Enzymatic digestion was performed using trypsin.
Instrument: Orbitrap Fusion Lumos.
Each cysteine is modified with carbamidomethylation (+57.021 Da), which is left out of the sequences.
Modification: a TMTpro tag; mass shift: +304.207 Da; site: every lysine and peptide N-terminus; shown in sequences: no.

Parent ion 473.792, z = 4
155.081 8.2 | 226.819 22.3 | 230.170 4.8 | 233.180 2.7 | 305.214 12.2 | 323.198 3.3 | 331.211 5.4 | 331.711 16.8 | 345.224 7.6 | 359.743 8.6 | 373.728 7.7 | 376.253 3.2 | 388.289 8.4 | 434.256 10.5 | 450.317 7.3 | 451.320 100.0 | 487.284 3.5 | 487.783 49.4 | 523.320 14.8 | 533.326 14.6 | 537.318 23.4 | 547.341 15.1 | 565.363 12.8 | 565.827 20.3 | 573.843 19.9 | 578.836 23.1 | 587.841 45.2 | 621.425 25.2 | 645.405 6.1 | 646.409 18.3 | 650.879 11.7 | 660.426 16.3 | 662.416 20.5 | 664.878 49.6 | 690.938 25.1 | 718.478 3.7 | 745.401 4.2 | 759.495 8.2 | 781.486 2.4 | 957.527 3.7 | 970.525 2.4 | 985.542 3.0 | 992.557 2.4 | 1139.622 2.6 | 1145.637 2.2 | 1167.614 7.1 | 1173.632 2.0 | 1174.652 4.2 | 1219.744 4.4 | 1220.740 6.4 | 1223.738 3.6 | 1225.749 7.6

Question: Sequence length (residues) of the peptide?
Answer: Number of residues: 12.

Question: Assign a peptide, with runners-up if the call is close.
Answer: LGDRVEVTPGLK
Confidence: very strong
Runners-up: none found

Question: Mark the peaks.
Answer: 451.320: y1, 621.425: y3, 718.478: y4, 359.743: y4++, 373.728: b4++, 487.783: b6++, 537.318: b7++, 587.841: b8++, 664.878: b10++, 957.527: b6-NH3, 578.836: b8-H2O++, 155.081: internal PG, 305.214: tag ion

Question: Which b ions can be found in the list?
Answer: b4, b6, b7, b8 and b10.